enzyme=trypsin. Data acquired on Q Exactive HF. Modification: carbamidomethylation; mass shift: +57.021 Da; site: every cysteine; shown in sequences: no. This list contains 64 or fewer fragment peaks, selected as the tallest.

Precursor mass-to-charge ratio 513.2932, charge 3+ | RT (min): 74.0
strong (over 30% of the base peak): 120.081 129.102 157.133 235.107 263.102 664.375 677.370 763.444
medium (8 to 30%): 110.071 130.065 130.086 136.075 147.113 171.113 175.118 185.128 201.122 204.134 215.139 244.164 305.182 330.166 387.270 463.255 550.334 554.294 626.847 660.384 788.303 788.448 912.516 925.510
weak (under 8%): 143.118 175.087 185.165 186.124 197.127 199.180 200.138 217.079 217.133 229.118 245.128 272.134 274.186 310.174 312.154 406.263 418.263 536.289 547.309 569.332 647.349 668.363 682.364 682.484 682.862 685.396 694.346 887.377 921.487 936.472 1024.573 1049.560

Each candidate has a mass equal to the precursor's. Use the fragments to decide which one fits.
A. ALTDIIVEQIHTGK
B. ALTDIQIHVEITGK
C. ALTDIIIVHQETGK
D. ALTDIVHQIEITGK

D. Series b and y, matched ions: 8 for A, 10 for B, 8 for C and 14 for D.

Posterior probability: 99%
Marked peaks:
mz,ion
147.113,y1
204.134,y2
305.182,y3
418.263,y4
547.309,y5
660.384,y6
788.448,y7
925.510,y8
463.255,y8(2+)
1024.573,y9
569.332,y10(2+)
626.847,y11(2+)
677.370,y12(2+)
185.128,b2
129.102,y1-18
130.086,y1-17
186.124,y2-18
201.122,y4-17(2+)
668.363,y12-18(2+)
157.133,a2
312.154,internal LTD-18
330.166,internal LTD
110.071,H immonium
Likely also present: DFVNYLVR (2+), giving y1 175.118, b2 263.102, y2 274.186, y3 387.270, y4 550.334, y5 664.375, y6 763.444